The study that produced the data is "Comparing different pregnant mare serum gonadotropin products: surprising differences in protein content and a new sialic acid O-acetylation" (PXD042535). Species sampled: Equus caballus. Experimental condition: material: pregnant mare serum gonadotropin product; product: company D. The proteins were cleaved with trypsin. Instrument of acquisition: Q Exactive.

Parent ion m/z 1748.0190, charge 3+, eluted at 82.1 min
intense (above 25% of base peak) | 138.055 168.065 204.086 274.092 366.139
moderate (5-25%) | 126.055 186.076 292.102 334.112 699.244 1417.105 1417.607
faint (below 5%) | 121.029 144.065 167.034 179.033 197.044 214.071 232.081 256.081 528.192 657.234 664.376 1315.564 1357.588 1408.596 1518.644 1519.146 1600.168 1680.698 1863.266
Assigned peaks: no assignments
Likeliest peptide: none found
Neutral mass: 5241.035 Da